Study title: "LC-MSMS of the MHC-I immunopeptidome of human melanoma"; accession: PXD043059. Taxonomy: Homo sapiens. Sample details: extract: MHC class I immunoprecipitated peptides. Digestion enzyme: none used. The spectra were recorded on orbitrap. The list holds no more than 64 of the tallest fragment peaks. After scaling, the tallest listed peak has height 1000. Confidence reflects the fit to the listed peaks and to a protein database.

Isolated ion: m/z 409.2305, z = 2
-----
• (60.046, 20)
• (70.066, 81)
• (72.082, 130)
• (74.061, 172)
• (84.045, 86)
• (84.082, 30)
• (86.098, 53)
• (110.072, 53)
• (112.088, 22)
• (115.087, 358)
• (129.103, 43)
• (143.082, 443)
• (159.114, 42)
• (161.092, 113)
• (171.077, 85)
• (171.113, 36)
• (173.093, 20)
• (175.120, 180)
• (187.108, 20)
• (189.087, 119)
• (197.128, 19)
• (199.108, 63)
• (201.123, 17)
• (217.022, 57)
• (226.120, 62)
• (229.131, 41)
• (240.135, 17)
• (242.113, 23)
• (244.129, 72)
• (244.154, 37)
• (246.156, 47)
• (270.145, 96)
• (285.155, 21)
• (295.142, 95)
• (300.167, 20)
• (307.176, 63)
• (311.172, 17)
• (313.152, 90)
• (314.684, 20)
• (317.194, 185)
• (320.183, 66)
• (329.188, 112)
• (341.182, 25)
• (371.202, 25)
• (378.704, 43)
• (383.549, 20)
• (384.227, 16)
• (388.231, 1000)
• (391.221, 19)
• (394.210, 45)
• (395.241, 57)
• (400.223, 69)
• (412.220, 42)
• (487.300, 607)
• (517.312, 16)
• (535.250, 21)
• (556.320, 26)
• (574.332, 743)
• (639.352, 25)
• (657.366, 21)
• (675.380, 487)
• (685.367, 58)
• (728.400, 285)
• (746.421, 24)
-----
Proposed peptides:
  AATSVAAAR | 99%
Explained intensity: 78%
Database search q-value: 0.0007
Organism: Homo sapiens
Order not shown by the fragments: none
Peak labels:
-----
• (60.046, 20) <S immonium>
• (70.066, 81) <n/a>
• (72.082, 130) <V immonium>
• (74.061, 172) <T immonium>
• (84.045, 86) <n/a>
• (84.082, 30) <n/a>
• (86.098, 53) <n/a>
• (110.072, 53) <n/a>
• (112.088, 22) <R-NH3 immonium>
• (115.087, 358) <a2>
• (129.103, 43) <n/a>
• (143.082, 443) <b2>
• (159.114, 42) <internal SV-CO>
• (161.092, 113) <internal TS-CO>
• (171.077, 85) <internal TS-H2O>
• (171.113, 36) <internal VA>
• (173.093, 20) <internal AT>
• (175.120, 180) <y1>
• (187.108, 20) <internal SV>
• (189.087, 119) <internal TS>
• (197.128, 19) <n/a>
• (199.108, 63) <n/a>
• (201.123, 17) <n/a>
• (217.022, 57) <n/a>
• (226.120, 62) <b3-H2O>
• (229.131, 41) <y2-NH3>
• (240.135, 17) <n/a>
• (242.113, 23) <n/a>
• (244.129, 72) <b3>
• (244.154, 37) <y5^2>
• (246.156, 47) <y2>
• (270.145, 96) <n/a>
• (285.155, 21) <n/a>
• (295.142, 95) <n/a>
• (300.167, 20) <y3-NH3>
• (307.176, 63) <n/a>
• (311.172, 17) <n/a>
• (313.152, 90) <b4-H2O>
• (314.684, 20) <n/a>
• (317.194, 185) <y3>
• (320.183, 66) <n/a>
• (329.188, 112) <y7-H2O^2>
• (341.182, 25) <n/a>
• (371.202, 25) <y4-NH3>
• (378.704, 43) <n/a>
• (383.549, 20) <n/a>
• (384.227, 16) <n/a>
• (388.231, 1000) <y4>
• (391.221, 19) <n/a>
• (394.210, 45) <n/a>
• (395.241, 57) <n/a>
• (400.223, 69) <prec-H2O^2>
• (412.220, 42) <b5-H2O>
• (487.300, 607) <y5>
• (517.312, 16) <n/a>
• (535.250, 21) <n/a>
• (556.320, 26) <y6-H2O>
• (574.332, 743) <y6>
• (639.352, 25) <n/a>
• (657.366, 21) <y7-H2O>
• (675.380, 487) <y7>
• (685.367, 58) <n/a>
• (728.400, 285) <n/a>
• (746.421, 24) <y8>
-----